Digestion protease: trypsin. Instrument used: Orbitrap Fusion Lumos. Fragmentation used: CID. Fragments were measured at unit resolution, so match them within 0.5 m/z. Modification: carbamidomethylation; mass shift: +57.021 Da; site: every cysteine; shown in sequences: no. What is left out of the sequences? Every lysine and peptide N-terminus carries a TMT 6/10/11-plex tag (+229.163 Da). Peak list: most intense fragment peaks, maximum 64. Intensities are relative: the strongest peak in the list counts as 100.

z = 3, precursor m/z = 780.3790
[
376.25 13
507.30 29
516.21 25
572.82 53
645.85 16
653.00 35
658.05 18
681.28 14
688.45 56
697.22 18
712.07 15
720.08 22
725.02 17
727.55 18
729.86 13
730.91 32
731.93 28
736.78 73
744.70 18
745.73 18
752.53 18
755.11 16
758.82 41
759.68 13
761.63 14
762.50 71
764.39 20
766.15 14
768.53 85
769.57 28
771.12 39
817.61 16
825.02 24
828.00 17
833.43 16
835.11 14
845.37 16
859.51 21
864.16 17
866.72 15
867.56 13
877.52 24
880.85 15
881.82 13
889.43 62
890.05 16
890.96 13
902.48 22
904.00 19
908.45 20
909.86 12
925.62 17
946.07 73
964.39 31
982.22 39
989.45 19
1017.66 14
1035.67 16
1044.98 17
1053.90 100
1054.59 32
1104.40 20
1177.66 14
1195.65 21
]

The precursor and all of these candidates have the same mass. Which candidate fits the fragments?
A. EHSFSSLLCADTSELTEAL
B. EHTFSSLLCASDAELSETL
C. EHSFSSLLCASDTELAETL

Which one? B, EHTFSSLLCASDAELSETL. Number of matched b and y ions: 7 for A, 17 for B and 10 for C.

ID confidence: confident
Peak assignments:
ion	m/z
b8^2	572.82
b9^2	653.00
b10^2	688.45
y7	762.50
b13^2	825.02
y8-18	859.51
y8	877.52
b14^2	889.43
b15^2	946.07
y9	964.39
b16^2	989.45
y10	1035.67
b17^2	1053.90
y11	1195.65